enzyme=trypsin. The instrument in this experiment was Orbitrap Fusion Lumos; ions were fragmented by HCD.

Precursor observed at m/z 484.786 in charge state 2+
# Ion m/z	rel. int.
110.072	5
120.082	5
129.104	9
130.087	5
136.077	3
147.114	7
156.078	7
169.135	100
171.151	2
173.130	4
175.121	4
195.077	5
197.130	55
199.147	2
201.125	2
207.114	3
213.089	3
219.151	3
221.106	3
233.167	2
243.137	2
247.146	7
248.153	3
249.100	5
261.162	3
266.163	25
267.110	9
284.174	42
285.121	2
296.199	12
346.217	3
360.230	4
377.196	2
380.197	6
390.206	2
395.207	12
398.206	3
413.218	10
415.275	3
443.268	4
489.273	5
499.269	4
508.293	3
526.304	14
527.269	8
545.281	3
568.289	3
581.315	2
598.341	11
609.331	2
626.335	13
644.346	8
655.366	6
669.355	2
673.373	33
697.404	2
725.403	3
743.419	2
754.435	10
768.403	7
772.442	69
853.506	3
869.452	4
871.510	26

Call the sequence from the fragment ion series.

Precursor m/z = 484.786, charge = 2+, neutral mass = 967.557 Da.

y ladder as read from the C-terminus, with water plus a proton (19.018) as the base:
y1 147.114: +128.096 = K
y2 284.174: +137.060 = H
y3 413.218: +129.044 = E
y4 526.304: +113.086 = L/I
y5 673.373: +147.069 = F
y6 772.442: +99.069 = V
y7 871.510: +99.068 = V
From the final y ion to the whole peptide (MH+): 97.05 = P

b ladder (N-terminus first), start = proton (1.007):
b2 197.130: +196.123 = a gap (could be P + V, in either order)
b3 296.199: +99.069 = V
b4 443.268: +147.069 = F

PVVFLEHK is the matched peptide, and its calculated mass is 967.549 Da. These steps cannot tell L from I.

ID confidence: firm, 99%
Explained peaks:
  110.072 Imm-H
  120.082 Imm-F
  129.104 y1-H2O
  130.087 y1-NH3
  147.114 y1
  169.135 a2
  171.151 int. VV-CO
  197.130 b2
  199.147 int. VV
  219.151 int. VF-CO
  233.167 int. FL-CO
  243.137 int. LE
  247.146 int. VF
  249.100 int. EH-H2O
  261.162 int. FL
  266.163 y2-H2O
  267.110 int. EH
  284.174 y2
  296.199 b3
  346.217 int. VVF
  360.230 int. VFL
  380.197 int. LEH
  390.206 int. FLE
  395.207 y3-H2O
  413.218 y3
  415.275 a4
  443.268 b4
  489.273 int. VFLE
  508.293 y4-H2O
  526.304 y4
  527.269 int. FLEH
  655.366 y5-H2O
  673.373 y5
  754.435 y6-H2O
  772.442 y6
  853.506 y7-H2O
  871.510 y7